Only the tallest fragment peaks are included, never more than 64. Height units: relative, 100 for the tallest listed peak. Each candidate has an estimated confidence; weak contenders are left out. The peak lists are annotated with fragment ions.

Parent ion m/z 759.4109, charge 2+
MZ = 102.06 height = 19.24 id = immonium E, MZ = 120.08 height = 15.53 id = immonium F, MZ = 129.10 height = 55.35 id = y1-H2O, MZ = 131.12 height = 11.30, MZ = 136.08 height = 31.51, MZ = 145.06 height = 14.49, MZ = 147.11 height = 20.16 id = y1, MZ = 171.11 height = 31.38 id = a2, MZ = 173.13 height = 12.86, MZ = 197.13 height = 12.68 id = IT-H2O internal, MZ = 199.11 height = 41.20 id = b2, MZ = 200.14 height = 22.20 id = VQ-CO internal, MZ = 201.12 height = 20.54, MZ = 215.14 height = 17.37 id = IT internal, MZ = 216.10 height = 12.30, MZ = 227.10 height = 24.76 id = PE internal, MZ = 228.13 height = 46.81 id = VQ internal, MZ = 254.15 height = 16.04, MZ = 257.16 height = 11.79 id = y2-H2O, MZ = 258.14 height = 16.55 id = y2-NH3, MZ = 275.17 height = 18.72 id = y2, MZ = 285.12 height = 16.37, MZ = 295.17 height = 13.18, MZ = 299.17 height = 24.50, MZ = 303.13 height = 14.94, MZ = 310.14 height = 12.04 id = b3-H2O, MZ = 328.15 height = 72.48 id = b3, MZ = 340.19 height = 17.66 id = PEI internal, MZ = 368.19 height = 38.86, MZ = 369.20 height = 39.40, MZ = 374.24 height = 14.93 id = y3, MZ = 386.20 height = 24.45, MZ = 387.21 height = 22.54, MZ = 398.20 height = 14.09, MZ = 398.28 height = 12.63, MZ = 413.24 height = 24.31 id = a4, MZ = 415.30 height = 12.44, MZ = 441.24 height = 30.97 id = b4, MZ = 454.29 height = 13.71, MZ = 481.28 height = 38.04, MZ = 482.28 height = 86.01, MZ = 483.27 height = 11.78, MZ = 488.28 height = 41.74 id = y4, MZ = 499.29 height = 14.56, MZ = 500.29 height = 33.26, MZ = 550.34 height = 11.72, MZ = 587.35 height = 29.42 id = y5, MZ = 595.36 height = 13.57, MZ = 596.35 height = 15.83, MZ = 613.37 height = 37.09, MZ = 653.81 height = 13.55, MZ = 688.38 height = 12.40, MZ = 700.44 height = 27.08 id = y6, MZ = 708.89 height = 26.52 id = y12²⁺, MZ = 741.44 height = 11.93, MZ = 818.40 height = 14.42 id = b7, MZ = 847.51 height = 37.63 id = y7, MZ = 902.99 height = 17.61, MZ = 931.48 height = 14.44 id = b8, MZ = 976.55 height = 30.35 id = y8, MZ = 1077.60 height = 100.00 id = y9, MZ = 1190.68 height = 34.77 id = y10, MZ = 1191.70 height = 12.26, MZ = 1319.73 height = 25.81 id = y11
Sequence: TPEITEFLVNVQK
Estimated confidence: 90%
Calculated mass: 1516.8137 Da; Mass error: -4.3 ppm; Share of listed intensity explained: 57%; Bonds covered: 12 of 12; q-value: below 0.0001; Source protein: Chemotaxis protein CheA (cheA, Q6LYR1); Precursor neutral mass: 1516.807 Da; Order taken from the database: none

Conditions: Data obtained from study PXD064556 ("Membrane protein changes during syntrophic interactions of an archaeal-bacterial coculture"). Species in the dataset: Nitratidesulfovibrio vulgaris str. Hildenborough and Methanococcus maripaludis S2. enzyme=trypsin. The measurements used Orbitrap Exploris 480 as the mass spectrometer and HCD for fragmentation.